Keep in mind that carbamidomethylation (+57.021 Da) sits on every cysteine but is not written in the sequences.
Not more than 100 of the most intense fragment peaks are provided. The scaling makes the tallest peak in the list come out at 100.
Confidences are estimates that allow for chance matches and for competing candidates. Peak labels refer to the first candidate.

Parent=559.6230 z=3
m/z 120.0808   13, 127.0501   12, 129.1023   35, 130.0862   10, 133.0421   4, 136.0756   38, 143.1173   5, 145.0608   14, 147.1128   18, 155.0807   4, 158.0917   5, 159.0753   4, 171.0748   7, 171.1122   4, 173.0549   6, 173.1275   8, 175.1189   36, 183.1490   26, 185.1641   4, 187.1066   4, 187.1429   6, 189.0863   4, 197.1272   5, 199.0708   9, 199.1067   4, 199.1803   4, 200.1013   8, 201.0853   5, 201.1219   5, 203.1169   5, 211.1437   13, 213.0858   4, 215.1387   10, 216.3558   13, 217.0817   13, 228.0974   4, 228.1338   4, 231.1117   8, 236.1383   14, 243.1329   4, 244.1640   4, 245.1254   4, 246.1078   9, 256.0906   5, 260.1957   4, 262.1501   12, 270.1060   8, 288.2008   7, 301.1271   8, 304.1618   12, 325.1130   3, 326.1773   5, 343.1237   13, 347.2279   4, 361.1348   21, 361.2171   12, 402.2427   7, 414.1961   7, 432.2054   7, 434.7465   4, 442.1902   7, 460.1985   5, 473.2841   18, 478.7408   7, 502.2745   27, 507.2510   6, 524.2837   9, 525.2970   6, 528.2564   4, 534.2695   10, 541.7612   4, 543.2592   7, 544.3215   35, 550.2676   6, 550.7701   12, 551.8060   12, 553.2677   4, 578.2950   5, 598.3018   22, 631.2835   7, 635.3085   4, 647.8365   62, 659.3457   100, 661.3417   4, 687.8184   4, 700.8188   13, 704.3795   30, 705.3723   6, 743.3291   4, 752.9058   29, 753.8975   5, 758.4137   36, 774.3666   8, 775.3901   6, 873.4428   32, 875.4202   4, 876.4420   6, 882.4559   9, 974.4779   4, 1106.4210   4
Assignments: y1 +R = 175.1189 | y2 +E = 304.1618 | y8 2+ = 534.2695 | y9 2+ +Q = 598.3018 | y10 2+ +V = 647.8365 | y11 2+ +I = 704.3795 | y12 2+ +P = 752.9058 | y12 3+ = 502.2745 | b2 +GD = 173.0549 | b3 +P = 270.1060 | y1-NH3 = 158.0917 | a2 = 145.0608
Suggested sequence: GDPIVQHRPMLEER - near certain, 99%
Modified residues: none; Calculated mass: 1675.8464 Da; Error: +0.4 ppm; Explained intensity: 23%; Cleavages seen: 7 of 13; Protein: Signal transducer and activator of transcription 3 (Stat3, P42227); Residues: 295-308; Organism: Mus musculus; Measured neutral mass: 1675.847 Da

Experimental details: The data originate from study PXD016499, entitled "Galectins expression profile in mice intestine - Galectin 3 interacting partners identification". Species sampled: Mus musculus. Sample conditions: strain: C57BL/6; material: jejunum enterocytes. The peptides result from digestion with trypsin. Frag. method: HCD.